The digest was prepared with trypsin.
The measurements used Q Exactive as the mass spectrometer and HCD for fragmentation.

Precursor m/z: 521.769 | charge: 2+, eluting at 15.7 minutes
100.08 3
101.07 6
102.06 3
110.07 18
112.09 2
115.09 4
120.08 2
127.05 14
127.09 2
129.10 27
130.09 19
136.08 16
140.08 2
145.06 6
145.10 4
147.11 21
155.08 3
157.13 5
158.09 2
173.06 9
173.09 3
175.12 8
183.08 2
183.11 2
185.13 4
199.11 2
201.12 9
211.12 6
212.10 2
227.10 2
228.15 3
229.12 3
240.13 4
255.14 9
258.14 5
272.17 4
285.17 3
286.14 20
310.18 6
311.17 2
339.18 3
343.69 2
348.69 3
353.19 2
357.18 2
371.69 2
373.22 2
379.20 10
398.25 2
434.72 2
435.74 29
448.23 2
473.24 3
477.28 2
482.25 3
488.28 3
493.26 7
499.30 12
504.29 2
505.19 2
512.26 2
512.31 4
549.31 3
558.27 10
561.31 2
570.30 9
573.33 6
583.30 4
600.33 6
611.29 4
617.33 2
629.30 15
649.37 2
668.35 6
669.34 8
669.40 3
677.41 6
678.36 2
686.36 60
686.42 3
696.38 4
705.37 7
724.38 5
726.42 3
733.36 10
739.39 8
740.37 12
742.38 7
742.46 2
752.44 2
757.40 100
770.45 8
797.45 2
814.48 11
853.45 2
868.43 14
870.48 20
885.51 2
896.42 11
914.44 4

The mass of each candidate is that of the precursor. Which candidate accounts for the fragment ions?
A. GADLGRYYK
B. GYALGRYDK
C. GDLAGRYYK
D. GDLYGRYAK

C fits best. The counts of b and y ions that match are 10 for A, 3 for B, 16 for C and 9 for D.

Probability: 99%
Ion assignments:
112.09	imm R-NH3
129.10	y1-H2O
130.09	y1-NH3
136.08	imm Y
145.06	a2
147.11	y1
157.13	internal LA-CO
173.06	b2
185.13	internal LA
201.12	internal DL-CO
229.12	internal DL
258.14	a3
285.17	internal AGR
286.14	b3
310.18	y2
343.69	y5^2
357.18	b4
379.20	y6^2
398.25	internal LAGR
435.74	y7^2
448.23	internal AGRY
473.24	y3
493.26	y8^2
570.30	b6
669.34	y5-NH3
686.36	y5
705.37	a7
733.36	b7
740.37	y6-NH3
757.40	y6
853.45	y7-NH3
868.43	a8
870.48	y7
896.42	b8